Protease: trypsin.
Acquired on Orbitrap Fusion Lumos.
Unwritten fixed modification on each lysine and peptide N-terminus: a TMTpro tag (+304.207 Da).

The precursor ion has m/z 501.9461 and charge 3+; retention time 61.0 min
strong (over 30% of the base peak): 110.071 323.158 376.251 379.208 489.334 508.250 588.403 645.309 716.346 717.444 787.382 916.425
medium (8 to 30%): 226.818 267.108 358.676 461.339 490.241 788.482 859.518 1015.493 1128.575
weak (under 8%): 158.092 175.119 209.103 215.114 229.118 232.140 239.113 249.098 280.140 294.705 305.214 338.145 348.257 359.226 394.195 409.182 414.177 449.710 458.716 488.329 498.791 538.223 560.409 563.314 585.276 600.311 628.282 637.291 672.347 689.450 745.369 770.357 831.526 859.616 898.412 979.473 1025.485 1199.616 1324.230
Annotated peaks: 175.119 (y1), 232.140 (y2), 379.208 (y3), 508.250 (y4), 645.309 (y5), 323.158 (y5²⁺), 716.346 (y6), 358.676 (y6²⁺), 787.382 (y7), 394.195 (y7²⁺), 916.425 (y8), 458.716 (y8²⁺), 1015.493 (y9), 1128.575 (y10), 376.251 (b1), 489.334 (b2), 588.403 (b3), 717.444 (b4), 788.482 (b5), 859.518 (b6), 498.791 (b7²⁺), 563.314 (b8²⁺), 158.092 (y1-NH3), 215.114 (y2-NH3), 490.241 (y4-H2O), 628.282 (y5-NH3), 770.357 (y7-NH3), 898.412 (y8-H2O), 449.710 (y8-H2O²⁺), 348.257 (a1), 461.339 (a2), 560.409 (a3), 689.450 (a4), 831.526 (a6), 209.103 (internal AH), 229.118 (internal VE), 239.113 (internal HE-CO), 249.098 (internal HE-H2O), 267.108 (internal HE), 280.140 (internal AAH), 338.145 (internal AHE), 409.182 (internal EAAH), 414.177 (internal HEF), 110.071 (imm(H)), 305.214 (whole tag)
Hits: {"AIVEAAHEFGR": "99%"}
Elemental formula: C61[13C]7H107N17[15N]2O19 | Calculated mass: 1502.8166 Da | Precursor error: -0.1 ppm | Matched intensity: 95% | Bond coverage: 10 of 10 | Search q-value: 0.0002